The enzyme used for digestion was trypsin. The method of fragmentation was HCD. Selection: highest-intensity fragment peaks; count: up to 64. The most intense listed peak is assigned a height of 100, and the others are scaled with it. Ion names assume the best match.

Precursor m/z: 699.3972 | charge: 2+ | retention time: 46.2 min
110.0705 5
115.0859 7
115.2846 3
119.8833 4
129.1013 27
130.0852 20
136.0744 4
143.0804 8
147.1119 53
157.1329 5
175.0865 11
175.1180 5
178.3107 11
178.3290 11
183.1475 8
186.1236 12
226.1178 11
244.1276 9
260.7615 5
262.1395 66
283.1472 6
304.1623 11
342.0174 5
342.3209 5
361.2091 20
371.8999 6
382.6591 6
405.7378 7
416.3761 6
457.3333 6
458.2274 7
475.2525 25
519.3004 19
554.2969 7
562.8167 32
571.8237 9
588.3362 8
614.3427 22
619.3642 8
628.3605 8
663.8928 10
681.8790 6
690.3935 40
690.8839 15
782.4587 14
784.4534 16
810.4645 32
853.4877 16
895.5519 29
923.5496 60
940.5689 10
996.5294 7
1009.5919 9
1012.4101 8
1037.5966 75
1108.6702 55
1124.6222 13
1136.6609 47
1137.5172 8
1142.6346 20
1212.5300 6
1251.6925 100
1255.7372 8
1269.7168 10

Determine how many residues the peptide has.
It contains 12 residues.

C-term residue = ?
K (lysine).

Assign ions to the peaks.
* 147.1119 = y1 +K
* 262.1395 = y2 +D
* 361.2091 = y3 +V
* 475.2525 = y4 +N
* 588.3362 = y5 +I
* 784.4534 = y7 +PV
* 940.5689 = y8 +R
* 1142.6346 = y9 +W(ox)
* 571.8237 = y9++
* 1255.7372 = y10 +L
* 628.3605 = y10++
* 663.8928 = y11++ +A
* 143.0804 = b2 +AA
* 614.3427 = b5 +LW(ox)R
* 810.4645 = b7 +PV
* 405.7378 = b7++
* 923.5496 = b8 +I
* 1037.5966 = b9 +N
* 519.3004 = b9++
* 1136.6609 = b10 +V
* 1251.6925 = b11 +D
* 129.1013 = y1-H2O
* 130.0852 = y1-NH3
* 244.1276 = y2-H2O
* 458.2274 = y4-NH3
* 1124.6222 = y9-H2O
* 562.8167 = y9-H2O++
* 619.3642 = y10-H2O++
* 115.0859 = a2
* 895.5519 = a8
* 1009.5919 = a9
* 1108.6702 = a10
* 690.3935 = prec-H2O++
* 690.8839 = prec-NH3++

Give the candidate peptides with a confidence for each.
AALW(ox)RPVINVDK (confidence 0.90)

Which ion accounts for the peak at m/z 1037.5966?
What appears at m/z 1037.5966 is b9, namely the first 9 residues (AALWRPVIN), charge 1+.

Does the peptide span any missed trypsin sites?
No site was missed.

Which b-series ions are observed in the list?
b2, b5, b7, b8, b9, b10 and b11.

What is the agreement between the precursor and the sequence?
We calculate m/z 699.3986, so the error is -2.0 ppm.